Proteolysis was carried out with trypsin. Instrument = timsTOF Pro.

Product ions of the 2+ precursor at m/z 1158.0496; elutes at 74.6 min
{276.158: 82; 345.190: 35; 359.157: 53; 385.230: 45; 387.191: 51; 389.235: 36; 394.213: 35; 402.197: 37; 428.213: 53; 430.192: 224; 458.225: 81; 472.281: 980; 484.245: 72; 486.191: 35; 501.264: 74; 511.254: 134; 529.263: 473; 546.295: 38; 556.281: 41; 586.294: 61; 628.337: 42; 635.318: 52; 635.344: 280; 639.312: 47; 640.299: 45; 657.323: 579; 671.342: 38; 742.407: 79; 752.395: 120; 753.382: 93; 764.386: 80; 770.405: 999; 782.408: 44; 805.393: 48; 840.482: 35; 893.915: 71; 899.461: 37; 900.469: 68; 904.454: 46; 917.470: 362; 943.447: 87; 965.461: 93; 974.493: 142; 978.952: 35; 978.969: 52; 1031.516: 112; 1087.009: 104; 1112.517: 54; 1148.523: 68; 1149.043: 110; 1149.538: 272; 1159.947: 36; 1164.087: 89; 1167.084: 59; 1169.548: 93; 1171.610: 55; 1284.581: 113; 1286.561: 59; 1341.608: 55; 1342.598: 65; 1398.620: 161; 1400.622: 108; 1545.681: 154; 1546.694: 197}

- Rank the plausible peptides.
  AATDAVQIFGGN[+0.9840]GFNSEYPVEK (99%)

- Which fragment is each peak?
  y2 = 276.16, b4 = 359.16, a5 = 402.20, b5 = 430.19, y4 = 472.28, a6 = 501.26, b6-H2O = 511.25, b6 = 529.26, y5 = 635.34, b7-H2O = 639.31, b7-NH3 = 640.30, b7 = 657.32, a8 = 742.41, b8-H2O = 752.40, b8-NH3 = 753.38, y6 = 764.39, b8 = 770.41, y16++ = 893.92, b9-H2O = 899.46, b9 = 917.47, y17++ = 943.45, y8 = 965.46, b10 = 974.49, y18++ = 978.97, b11 = 1031.52, y20++ = 1087.01, y9 = 1112.52, prec-H2O++ = 1149.04, prec-NH3++ = 1149.54, y10 = 1169.55, y11 = 1284.58, y12 = 1341.61, y13 = 1398.62, y14 = 1545.68, y14 iso1 = 1546.69

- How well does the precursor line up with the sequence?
  The expected m/z is 1158.0450, making the error +4.0 ppm.

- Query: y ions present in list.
  y2, y4, y5, y6, y8, y9, y10, y11, y12, y13, y14, y16, y17, y18 and y20.

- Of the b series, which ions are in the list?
  b4, b5, b6, b7, b8, b9, b10 and b11.